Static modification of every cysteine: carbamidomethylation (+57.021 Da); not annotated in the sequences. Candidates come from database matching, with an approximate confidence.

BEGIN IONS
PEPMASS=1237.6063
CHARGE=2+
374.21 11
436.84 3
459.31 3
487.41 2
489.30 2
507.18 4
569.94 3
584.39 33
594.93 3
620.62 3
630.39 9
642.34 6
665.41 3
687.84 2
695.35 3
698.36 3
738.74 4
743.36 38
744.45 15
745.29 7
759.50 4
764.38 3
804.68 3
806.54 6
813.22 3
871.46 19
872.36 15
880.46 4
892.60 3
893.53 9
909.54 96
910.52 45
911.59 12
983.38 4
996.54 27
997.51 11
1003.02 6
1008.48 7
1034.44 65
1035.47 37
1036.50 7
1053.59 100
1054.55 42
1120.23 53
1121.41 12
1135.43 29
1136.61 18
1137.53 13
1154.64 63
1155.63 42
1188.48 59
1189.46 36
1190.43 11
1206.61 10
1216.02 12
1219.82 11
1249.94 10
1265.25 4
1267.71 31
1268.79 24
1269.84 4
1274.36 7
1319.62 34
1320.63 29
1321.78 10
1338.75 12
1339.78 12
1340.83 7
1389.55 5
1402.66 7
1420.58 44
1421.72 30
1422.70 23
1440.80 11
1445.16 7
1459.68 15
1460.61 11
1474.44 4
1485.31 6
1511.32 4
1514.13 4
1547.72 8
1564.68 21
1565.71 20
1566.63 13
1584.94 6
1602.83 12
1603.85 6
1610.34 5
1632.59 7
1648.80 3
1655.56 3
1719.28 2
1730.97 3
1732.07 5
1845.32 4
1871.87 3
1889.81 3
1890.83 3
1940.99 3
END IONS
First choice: QMDQQLQYTALTGSPNNPLVQK
Confidence: probable
Runners-up: none found
Chemical formula: C106H172N30O36S; Precursor mass error: -11.7 ppm; Share of listed intensity explained: 39%; Backbone bonds with an ion: 12 of 21; Source protein: Actin-related protein 7 (ARP7, Q12406); Neutral mass: 2473.198 Da; Order not shown by the fragments: Q1-L6, Y8-T9, P15-N16, V20-K22
Peak labels: y(3) = 374.21; y(4) = 487.41; y(5) = 584.39; y(6) = 698.36; b(7) = 872.36; y(8)-NH3 = 892.60; y(8) = 909.54; y(8) isotope = 910.52; y(9) = 996.54; y(9) isotope = 997.51; y(10) = 1053.59; y(10) isotope = 1054.55; y(11) = 1154.64; y(11) isotope = 1155.63; y(12) = 1267.71; y(12) isotope = 1268.79; y(13) = 1338.75; y(13) isotope = 1339.78; b(14)-H2O = 1547.72; y(15)-H2O = 1584.94; y(15) = 1602.83; y(15) isotope = 1603.85; y(16) = 1730.97

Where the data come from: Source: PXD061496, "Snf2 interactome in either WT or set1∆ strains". This one is from Saccharomyces cerevisiae. Sample details: material: Snf2-GFP affinity purification; extract: GFP nanobody pull-down, in-gel trypsin digest. Protease for the digest: trypsin. Acquisition was done on Orbitrap Fusion. Expect fragment mass errors of up to 0.5 m/z.